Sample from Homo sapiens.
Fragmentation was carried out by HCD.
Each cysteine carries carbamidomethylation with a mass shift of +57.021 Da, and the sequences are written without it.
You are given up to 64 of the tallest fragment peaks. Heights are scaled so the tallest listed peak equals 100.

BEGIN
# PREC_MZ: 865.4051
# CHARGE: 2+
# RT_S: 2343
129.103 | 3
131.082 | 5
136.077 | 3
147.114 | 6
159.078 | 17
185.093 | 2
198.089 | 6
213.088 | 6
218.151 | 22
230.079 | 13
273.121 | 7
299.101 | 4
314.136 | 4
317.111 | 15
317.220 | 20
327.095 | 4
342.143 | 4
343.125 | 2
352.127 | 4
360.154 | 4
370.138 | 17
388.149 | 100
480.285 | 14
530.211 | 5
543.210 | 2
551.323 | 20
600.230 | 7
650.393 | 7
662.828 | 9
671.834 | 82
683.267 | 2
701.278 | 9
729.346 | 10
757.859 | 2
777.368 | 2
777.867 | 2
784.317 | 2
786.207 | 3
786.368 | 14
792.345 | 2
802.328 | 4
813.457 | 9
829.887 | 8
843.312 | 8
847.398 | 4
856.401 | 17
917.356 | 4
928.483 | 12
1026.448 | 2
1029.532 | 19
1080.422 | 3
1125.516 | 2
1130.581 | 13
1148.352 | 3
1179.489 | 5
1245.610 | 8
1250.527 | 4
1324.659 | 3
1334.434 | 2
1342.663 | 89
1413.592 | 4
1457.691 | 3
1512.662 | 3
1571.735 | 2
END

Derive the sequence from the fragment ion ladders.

Given a precursor m/z of 865.4051 and a charge of 2+, the neutral mass equals 1728.796 Da.

From a start of water plus a proton (19.018), the y ions read from the C-terminal end:
y1 147.114: +128.096 = K
y2 218.151: +71.037 = A
y3 317.220: +99.069 = V
y4 480.285: +163.065 = Y
y5 551.323: +71.038 = A
y6 650.393: +99.070 = V
y7 813.457: +163.064 = Y
y8 928.483: +115.026 = D
y9 1029.532: +101.049 = T
y10 1130.581: +101.049 = T
y11 1245.610: +115.029 = D
y12 1342.663: +97.053 = P
y13 1457.691: +115.028 = D
y? 1571.735: +114.044 = a gap consistent with N, or G + G
End of the y ladder to MH+: 158.07 = a gap, perhaps A + S, or G + T

b ladder from the N-terminus, baseline proton = 1.007:
b2 159.078: +158.071 = a gap, perhaps A + S, or G + T
b? 273.121: +114.043 = a gap consistent with N, or G + G
b? 388.149: +115.028 = D
b? 600.230: +212.081 = a gap, perhaps D + P
b? 701.278: +101.048 = T
b? 802.328: +101.050 = T
b? 917.356: +115.028 = D
b? 1080.422: +163.066 = Y
b? 1179.489: +99.067 = V
b? 1250.527: +71.038 = A
b? 1413.592: +163.065 = Y
b? 1512.662: +99.070 = V
MH+ minus water minus the last b ion: 199.13 = a gap, perhaps A + K

Partial sequence: <gap 158.071><gap 114.043>DPDTTDYVAYVAK.

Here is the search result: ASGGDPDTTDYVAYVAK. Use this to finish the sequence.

AS accounts for the 158.071 gap (calc. 158.069).
GG accounts for the 114.043 gap (calc. 114.043).
Whole peptide: calculated 1728.784 Da, measured 1728.796.

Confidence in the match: high, 99%
Marked peaks: y(1)-H2O (129.103), a(2) (131.082), immonium Y (136.077), y(1) (147.114), b(2) (159.078), internal DP-CO (185.093), b(3)-H2O (198.089), internal DP (213.088), y(2) (218.151), internal GGD (230.079), b(4) (273.121), internal PDT (314.136), internal SGGD (317.111), y(3) (317.220), a(5) (360.154), b(5)-H2O (370.138), b(5) (388.149), y(4) (480.285), internal PDTTD (530.211), y(5) (551.323), b(7) (600.230), y(6) (650.393), y(12)-H2O(2+) (662.828), y(12)(2+) (671.834), b(8)-H2O (683.267), b(8) (701.278), y(13)(2+) (729.346), y(14)(2+) (757.859), y(15)-H2O(2+) (777.368), y(15)-H2O(2+) iso1 (777.867), b(9)-H2O (784.317), y(15)(2+) (786.368), b(9) (802.328), y(7) (813.457), y(16)(2+) (829.887), precursor-H2O(2+) (856.401), b(10) (917.356), y(8) (928.483), y(9) (1029.532), b(11) (1080.422), y(10) (1130.581), b(12) (1179.489), y(11) (1245.610), b(13) (1250.527), y(12)-H2O (1324.659), y(12) (1342.663), b(14) (1413.592), y(13) (1457.691), b(15) (1512.662), y(15) (1571.735)